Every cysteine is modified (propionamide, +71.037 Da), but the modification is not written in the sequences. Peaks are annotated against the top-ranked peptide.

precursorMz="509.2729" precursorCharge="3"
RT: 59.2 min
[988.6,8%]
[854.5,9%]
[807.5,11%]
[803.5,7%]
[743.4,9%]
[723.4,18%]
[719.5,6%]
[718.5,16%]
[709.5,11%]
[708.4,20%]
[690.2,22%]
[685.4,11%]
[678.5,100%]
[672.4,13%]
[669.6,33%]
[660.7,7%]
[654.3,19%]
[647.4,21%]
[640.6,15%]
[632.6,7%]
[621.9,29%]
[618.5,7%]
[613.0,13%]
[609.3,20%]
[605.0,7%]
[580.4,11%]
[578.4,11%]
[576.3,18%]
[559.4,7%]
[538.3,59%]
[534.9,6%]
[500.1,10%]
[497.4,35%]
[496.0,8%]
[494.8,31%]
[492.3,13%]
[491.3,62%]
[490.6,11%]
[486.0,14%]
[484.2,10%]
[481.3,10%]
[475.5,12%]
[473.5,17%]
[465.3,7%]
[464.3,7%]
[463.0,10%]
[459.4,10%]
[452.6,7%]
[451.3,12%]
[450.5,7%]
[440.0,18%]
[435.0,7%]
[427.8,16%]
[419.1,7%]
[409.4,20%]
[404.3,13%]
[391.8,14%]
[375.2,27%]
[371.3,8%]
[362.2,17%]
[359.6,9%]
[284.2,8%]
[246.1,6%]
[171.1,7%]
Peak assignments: y3 at 375.2; y4 at 538.3; y5 at 609.3; y6 at 723.4; y6^2 at 362.2; y7 at 854.5; y7^2 at 427.8; y8^2 at 484.2; y9^2 at 534.9; y10^2 at 578.4; y11^2 at 621.9; y12^2 at 678.5; b2 at 171.1; b3 at 284.2; b4 at 371.3; b6 at 559.4; b7 at 672.4; b8 at 803.5; b9^2 at 459.4; b10 at 988.6; b10^2 at 494.8; b11^2 at 576.3; y12-H2O^2 at 669.6; b9-H2O^2 at 450.5; b10-H2O^2 at 486.0
Potential peptides:
  GILSSTIMNAYTVR (confidence 0.99)
Mods: none; Calculated monoisotopic mass: 1524.7970 Da; Precursor error: -0.1 ppm; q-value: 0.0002

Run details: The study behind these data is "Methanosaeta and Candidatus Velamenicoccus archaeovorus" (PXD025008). Differential ultracentrifugation (10 000 S and 100 S), protein extraction, SDS-PAGE with 10 slices per lane, in-gel trypsin digestion, C18 ZipTip cleanup, Easy-nLC II nano-HPLC with LTQ Orbitrap Velos MS/MS. Sample conditions: run type: fraction series; organism: Methanosaeta and Candidatus Velamenicoccus archaeovorus (enrichment culture); material: cells; medium: methanogenic medium with limonene as carbon source; extract: 10 000 S pellet (10kS cells); fraction: gel slice 04. Cleaved with trypsin. Run on LTQ Orbitrap Velos, fragmented with CID. Fragment masses are of low resolution, good to about 0.5 m/z.